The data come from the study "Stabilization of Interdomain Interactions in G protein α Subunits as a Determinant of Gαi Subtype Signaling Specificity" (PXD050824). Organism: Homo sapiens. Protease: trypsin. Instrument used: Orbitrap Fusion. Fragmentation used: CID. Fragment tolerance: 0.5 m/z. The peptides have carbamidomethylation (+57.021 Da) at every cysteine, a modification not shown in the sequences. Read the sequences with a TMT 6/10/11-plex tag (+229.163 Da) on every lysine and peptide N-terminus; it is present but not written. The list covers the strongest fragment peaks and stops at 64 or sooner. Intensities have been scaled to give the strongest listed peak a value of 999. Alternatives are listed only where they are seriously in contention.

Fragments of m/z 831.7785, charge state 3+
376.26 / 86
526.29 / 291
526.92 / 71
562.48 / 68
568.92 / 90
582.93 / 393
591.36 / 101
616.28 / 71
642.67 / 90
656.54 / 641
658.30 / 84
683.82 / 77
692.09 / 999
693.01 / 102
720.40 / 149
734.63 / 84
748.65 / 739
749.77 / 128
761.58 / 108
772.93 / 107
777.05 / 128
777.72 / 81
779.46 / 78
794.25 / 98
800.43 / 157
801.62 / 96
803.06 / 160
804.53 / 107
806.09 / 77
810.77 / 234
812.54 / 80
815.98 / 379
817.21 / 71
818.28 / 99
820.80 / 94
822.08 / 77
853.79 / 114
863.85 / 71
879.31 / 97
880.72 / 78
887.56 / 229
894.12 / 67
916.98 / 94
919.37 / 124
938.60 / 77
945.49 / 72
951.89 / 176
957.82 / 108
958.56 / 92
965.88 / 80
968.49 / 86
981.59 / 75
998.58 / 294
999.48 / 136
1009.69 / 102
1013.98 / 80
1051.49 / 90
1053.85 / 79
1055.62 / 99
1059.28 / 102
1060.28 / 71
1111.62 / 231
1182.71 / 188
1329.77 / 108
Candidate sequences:
1) ISPLCHNLFALYDENTK [0.99]
Formula: C107[13C]8H179N25[15N]2O32S
Calculated mass: 2492.3139 Da
Precursor error: -0.1 ppm
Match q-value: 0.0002
Protein: Tyrosine-protein kinase JAK1 (JAK1, P23458)
Species: Homo sapiens
Neutral mass: 2492.314 Da
Peak assignments: b10++ = 692.09 | b11++ = 748.65 | b9++ or y14+++ = 656.54 | b8++ = 582.93 | y6 = 998.58 | b7++ = 526.29 | y7 = 1111.62 | b13++ = 887.56 | y8 = 1182.71 | b14++ = 951.89 | b5 = 800.43 | y4 = 720.40 | y6 isotope = 999.48 | y9 = 1329.77 | y3 = 591.36 | b5 isotope = 801.62 | y1 = 376.26 | y6-NH3 = 981.59